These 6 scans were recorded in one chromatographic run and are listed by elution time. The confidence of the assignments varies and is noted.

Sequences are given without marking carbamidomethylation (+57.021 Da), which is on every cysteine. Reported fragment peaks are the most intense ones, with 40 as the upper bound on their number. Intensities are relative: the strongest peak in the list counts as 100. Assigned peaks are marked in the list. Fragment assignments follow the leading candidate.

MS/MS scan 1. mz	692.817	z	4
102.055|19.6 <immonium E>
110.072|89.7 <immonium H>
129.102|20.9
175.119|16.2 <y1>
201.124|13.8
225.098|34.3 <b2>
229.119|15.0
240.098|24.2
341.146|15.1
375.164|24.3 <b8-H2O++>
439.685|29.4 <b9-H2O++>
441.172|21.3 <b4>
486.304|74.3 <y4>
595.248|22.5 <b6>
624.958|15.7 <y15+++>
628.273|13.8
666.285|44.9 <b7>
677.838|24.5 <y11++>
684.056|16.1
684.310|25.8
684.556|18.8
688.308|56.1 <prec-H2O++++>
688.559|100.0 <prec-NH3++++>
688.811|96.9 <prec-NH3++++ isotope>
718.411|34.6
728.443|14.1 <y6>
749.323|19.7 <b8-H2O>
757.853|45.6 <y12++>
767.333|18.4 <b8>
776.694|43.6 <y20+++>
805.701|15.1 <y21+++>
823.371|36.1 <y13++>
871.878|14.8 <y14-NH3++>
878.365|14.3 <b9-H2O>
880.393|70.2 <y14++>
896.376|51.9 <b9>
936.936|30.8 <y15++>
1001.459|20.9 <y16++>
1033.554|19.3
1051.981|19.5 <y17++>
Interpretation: HSESPGATELNMCHSNCQNKPTLR (99%)

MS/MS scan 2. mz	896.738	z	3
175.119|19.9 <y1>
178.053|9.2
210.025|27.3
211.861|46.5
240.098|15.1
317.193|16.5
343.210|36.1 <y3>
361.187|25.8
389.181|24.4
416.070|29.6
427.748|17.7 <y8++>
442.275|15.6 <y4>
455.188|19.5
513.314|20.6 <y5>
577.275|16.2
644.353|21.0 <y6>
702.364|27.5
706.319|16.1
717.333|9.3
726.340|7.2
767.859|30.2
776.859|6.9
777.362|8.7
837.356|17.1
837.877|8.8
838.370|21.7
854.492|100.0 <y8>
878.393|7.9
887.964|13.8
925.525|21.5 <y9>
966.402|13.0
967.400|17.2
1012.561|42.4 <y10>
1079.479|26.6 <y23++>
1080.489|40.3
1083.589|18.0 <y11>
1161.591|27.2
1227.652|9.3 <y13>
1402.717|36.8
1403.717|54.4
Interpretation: SNQNSSAGDNDADGQGSASAPLMAVPAR (90%)

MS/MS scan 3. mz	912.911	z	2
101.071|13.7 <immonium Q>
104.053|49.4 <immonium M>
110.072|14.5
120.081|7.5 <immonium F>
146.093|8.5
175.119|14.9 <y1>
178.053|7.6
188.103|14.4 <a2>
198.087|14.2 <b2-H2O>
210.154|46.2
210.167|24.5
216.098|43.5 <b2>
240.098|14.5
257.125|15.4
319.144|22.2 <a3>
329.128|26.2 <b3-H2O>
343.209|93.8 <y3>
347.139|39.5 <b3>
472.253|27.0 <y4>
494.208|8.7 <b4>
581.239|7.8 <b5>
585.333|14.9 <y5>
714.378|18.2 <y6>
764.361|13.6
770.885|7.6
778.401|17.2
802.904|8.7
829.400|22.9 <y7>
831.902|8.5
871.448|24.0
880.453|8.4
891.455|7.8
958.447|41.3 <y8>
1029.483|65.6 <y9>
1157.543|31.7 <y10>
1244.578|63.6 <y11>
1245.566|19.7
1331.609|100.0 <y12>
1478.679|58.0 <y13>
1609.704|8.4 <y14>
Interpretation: NTMFSSQAEDELEPAR (99%)

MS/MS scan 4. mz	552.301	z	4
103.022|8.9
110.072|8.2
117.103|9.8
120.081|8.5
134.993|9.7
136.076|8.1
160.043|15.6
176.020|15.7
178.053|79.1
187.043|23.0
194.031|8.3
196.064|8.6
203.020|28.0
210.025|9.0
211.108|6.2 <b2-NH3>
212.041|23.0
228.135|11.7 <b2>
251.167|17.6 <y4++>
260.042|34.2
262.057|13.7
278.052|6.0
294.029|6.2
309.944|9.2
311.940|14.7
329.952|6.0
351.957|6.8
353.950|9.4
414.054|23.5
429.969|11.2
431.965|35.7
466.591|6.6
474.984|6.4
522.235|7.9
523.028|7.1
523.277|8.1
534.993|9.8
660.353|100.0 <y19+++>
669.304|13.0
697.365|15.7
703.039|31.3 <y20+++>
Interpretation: VQGQRPGSPEEAAALVDGLRR (60%)

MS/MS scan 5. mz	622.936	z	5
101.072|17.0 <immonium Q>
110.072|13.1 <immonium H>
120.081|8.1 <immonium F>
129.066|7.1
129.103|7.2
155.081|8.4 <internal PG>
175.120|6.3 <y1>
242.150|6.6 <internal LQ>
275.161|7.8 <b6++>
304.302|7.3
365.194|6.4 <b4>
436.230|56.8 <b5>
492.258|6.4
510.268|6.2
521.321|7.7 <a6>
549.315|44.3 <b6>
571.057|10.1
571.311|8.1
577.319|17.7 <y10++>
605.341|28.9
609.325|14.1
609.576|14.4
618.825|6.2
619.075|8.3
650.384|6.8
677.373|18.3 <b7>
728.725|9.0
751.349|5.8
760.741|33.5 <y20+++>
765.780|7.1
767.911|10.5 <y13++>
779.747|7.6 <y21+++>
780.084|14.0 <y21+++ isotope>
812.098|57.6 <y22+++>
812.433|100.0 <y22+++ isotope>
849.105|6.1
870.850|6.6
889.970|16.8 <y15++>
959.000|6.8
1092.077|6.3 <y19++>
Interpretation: HGGLALQPGPPGLHPFPFHPSLGPLERER (90%)

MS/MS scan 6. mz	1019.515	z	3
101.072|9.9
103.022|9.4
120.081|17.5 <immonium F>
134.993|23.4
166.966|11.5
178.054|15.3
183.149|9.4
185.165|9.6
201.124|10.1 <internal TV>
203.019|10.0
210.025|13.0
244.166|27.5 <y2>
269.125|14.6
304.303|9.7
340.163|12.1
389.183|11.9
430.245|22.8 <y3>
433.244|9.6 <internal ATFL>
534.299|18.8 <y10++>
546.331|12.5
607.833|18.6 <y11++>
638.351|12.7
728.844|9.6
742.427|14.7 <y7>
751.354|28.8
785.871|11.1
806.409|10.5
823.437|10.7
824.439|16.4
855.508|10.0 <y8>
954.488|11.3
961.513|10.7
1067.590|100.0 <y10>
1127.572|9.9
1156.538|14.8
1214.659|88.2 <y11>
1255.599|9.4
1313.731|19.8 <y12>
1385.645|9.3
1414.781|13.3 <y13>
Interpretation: VATFLNYM(+15.99)SDVEAGGATVFPDLGAAIWPK (90%)

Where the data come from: The sample comes from Homo sapiens. The digestion used trypsin. The data were collected using HCD fragmentation.